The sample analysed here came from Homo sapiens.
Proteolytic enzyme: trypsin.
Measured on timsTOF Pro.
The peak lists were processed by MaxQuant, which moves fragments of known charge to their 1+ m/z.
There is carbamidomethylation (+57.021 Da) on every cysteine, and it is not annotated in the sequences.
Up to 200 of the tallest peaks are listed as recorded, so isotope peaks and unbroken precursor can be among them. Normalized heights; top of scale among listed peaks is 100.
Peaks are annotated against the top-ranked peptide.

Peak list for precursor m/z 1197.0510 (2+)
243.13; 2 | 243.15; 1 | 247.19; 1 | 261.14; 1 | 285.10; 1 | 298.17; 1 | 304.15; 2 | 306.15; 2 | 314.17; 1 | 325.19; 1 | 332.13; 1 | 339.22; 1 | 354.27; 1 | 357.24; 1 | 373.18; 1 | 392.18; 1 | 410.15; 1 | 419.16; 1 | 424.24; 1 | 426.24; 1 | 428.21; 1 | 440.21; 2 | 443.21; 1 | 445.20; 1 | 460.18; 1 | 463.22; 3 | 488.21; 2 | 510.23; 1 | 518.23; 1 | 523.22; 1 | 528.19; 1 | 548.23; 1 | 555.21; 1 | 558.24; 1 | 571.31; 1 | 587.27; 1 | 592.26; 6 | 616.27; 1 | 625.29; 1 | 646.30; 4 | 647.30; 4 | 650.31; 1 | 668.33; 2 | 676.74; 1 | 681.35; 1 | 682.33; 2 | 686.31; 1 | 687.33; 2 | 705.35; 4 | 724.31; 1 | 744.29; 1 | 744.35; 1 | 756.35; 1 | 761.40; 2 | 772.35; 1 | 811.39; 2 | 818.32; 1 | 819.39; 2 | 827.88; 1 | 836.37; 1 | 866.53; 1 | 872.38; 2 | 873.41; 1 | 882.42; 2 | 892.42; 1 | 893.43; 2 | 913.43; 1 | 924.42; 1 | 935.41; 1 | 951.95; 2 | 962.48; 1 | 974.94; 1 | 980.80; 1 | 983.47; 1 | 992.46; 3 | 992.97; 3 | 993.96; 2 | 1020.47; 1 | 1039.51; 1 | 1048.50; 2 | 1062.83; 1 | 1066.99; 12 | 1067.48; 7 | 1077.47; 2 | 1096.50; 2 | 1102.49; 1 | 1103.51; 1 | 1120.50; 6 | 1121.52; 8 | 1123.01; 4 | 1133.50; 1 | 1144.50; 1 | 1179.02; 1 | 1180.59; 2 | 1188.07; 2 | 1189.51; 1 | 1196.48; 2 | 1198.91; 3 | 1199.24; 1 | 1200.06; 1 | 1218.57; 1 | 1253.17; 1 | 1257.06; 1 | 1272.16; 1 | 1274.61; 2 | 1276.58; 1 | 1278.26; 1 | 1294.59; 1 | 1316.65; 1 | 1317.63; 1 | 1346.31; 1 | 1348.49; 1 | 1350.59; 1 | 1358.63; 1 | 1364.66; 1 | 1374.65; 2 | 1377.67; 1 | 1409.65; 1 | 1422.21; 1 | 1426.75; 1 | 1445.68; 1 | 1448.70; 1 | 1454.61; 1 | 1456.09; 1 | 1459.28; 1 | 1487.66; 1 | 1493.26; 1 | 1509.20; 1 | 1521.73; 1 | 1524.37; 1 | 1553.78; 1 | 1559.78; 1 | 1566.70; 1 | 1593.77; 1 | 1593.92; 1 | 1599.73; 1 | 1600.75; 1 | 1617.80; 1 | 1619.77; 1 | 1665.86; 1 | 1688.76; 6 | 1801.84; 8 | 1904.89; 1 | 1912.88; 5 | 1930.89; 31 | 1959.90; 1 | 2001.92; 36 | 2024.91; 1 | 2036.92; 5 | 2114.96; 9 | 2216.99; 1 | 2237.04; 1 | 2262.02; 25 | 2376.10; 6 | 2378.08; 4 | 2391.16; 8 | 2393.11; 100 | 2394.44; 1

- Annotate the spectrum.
  - y2, 261.14
- y3, 392.18
- y4, 463.22
- y5, 592.26
- y6, 705.35
- y9, 1077.47
- y12, 1374.65
- y13, 1521.73
- b5, 518.23
- b6, 646.30
- b8, 872.38
- b10, 1120.50
- b12, 1316.65
- b15, 1688.76
- b16, 1801.84
- b17, 1930.89
- b18, 2001.92
- b19 2+, 1066.99
- b20, 2262.02
- y2-H2O, 243.13
- y6-H2O, 687.33
- b10-H2O, 1102.49
- b12-NH3 2+, 650.31
- b15-NH3 2+, 836.37
- b16-H2O 2+, 892.42
- b17-H2O, 1912.88
- b18-H2O 2+, 992.46
- b19-H2O, 2114.96
- parent-H2O 2+, 1188.07
- parent, 2393.11
- internal-LEA, 314.17
- internal-PVQ, 325.19
- internal-TPVQ, 426.24
- internal-ELEA, 443.21
- b18-H2O 2+ iso1, 992.97
- b19 2+ iso1, 1067.48
- b10 iso1, 1121.52

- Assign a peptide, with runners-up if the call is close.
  {"APHPDQPEFTPVQDELEAMEL": "near certain, 99%"}

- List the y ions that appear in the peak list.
  y2, y3, y4, y5, y6, y9, y12 and y13.

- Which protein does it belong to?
  Collagen alpha-1(XIV) chain (COL14A1, Q05707), residues 1771 to 1791.

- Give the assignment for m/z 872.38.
  That peak, m/z 872.38, is b8: the first 8 residues (APHPDQPE), charge 1+.

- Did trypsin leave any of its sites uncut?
  The peptide contains none.